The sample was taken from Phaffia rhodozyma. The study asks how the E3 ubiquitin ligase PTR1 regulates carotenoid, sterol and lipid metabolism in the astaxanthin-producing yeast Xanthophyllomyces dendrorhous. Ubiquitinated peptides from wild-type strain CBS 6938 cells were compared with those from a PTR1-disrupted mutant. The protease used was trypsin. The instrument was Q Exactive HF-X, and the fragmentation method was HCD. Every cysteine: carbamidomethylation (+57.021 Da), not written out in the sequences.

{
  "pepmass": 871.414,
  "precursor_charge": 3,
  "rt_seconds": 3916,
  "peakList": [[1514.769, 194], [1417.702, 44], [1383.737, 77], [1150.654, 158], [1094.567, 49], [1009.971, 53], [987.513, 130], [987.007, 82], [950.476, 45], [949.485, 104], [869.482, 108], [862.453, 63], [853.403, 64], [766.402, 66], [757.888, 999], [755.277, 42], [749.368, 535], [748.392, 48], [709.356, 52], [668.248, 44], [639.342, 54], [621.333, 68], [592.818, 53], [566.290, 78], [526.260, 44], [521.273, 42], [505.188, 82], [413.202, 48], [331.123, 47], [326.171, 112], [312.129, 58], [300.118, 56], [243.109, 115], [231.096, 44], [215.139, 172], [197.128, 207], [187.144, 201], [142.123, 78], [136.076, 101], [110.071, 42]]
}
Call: LTESYSSSQDPPEK[GG]SIPMCTLK
Reliability: very likely, 90%
Molecular formula: C110H178N28O41S2; Monoisotopic mass: 2611.2146 Da; Explained intensity: 66%; Cleavages seen: 8 of 21; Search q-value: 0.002; Protein match: Ubiquitin-activating enzyme E1 1 (A0A0F7SY68); Position in protein: 606-627; Cleavage: one end was not made by the enzyme
Annotated peaks:
  136.08 imm(Y)
  187.14 a2
  197.13 b2-H2O
  215.14 b2
  231.10 int(TE)
  326.17 b3-H2O
  331.12 int(SQD)
  413.20 b4-H2O
  521.27 y4
  566.29 int(PPEK[GG])
  709.36 y11 2+
  749.37 y6
  757.89 y12 2+
  862.45 y7
  949.49 y8
  1009.97 y17 2+
  1417.70 y11
  1514.77 y12